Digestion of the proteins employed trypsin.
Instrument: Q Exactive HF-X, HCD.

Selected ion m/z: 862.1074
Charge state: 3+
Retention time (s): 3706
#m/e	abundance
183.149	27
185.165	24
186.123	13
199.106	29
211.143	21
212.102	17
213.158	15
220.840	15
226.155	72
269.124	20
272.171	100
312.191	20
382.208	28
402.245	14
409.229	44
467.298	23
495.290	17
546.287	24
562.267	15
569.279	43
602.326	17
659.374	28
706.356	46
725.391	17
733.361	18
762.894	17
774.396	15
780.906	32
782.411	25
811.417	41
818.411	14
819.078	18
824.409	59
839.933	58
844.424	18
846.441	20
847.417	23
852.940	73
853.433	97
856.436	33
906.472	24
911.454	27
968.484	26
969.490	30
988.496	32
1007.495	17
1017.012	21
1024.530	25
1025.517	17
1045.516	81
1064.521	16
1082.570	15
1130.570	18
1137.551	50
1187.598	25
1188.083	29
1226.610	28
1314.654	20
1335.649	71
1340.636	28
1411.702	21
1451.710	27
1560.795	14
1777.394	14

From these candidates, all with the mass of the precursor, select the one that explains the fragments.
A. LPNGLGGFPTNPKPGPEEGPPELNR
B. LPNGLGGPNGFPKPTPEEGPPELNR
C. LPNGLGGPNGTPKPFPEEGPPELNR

Choose B, LPNGLGGPNGFPKPTPEEGPPELNR. Ion types: b and y; matched: 14 for A, 17 for B and 15 for C.

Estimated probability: 0.99
What each peak is: 402.245 (y3), 725.391 (y6), 782.411 (y7), 911.454 (y8), 1137.551 (y10), 569.279 (y10++), 1335.649 (y12), 1560.795 (y14), 780.906 (y14++), 988.496 (y18++), 1017.012 (y19++), 1045.516 (y20++), 1130.570 (y22++), 1187.598 (y23++), 824.409 (y24+++), 211.143 (b2), 382.208 (b4), 495.290 (b5), 1007.495 (b11-NH3), 183.149 (a2), 467.298 (a5), 856.436 (precursor-NH3+++), 212.102 (internal GGP), 269.124 (internal PNG)